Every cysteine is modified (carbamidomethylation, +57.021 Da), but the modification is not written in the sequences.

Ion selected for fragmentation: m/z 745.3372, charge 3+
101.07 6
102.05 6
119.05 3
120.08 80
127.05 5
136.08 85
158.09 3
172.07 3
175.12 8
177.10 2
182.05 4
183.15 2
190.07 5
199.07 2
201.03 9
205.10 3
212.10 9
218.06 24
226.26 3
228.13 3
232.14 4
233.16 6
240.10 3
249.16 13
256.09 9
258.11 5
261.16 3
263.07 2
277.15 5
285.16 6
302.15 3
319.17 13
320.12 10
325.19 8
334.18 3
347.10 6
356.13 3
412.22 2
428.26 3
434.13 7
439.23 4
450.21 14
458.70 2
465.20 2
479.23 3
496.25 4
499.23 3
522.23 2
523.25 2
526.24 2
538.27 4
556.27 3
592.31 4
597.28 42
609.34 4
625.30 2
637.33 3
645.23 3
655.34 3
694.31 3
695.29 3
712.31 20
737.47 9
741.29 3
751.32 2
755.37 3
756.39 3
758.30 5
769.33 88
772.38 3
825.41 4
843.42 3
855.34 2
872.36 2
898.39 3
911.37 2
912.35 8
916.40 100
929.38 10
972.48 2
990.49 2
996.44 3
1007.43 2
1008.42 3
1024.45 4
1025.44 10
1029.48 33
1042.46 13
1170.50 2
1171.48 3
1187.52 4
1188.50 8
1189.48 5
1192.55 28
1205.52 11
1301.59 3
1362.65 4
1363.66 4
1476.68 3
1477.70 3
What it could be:
1) GCESPNLNGLYIFGDFMSGR, 99%
Modified residues: only the fixed ones; Chemical formula: C97H144N26O31S2; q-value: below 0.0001; Neutral mass: 2232.990 Da; Order not fixed by the main ion series: G1-C2, P5-N6, L7-N8
Explained peaks:
- 175.12: y(1) +R
- 232.14: y(2) +G
- 319.17: y(3) +S
- 450.21: y(4) +M
- 597.28: y(5) +F
- 712.31: y(6) +D
- 769.33: y(7) +G
- 916.40: y(8) +F
- 458.70: y(8)++
- 1029.48: y(9) +I
- 1192.55: y(10) +Y
- 1362.65: y(12) +GL
- 218.06: b(2) +GC
- 347.10: b(3) +E
- 434.13: b(4) +S
- 645.23: b(6) +PN
- 872.36: b(8) +LN
- 929.38: b(9) +G
- 1042.46: b(10) +L
- 1205.52: b(11) +Y
- 158.09: y(1)-NH3
- 302.15: y(3)-NH3
- 751.32: y(7)-H2O
- 898.39: y(8)-H2O
- 741.29: b(7)-NH3
- 911.37: b(9)-H2O
- 912.35: b(9)-NH3
- 1024.45: b(10)-H2O
- 1025.44: b(10)-NH3
- 1187.52: b(11)-H2O
- 1188.50: b(11)-NH3
- 1301.59: b(12)-NH3
- 190.07: a(2)
- 172.07: internal NG
- 177.10: internal FG-CO
- 205.10: internal FG
- 212.10: internal PN
- 228.13: internal NL
- 233.16: internal IF-CO
- 249.16: internal LY-CO
- 261.16: internal IF
- 277.15: internal LY
- 285.16: internal LNG
- 320.12: internal FGD
- 325.19: internal PNL
- 334.18: internal GLY
- 412.22: internal SPNL
- 496.25: internal PNLNG
- 609.34: internal PNLNGL
- 102.05: E immonium
- 120.08: F immonium
- 136.08: Y immonium
- 1363.66: y(12) iso1

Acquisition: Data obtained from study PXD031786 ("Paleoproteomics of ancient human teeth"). Organism(s): Homo sapiens. The sample: material: ancient tooth. Proteolysis was carried out with trypsin. Which instrument? Orbitrap Exploris 480.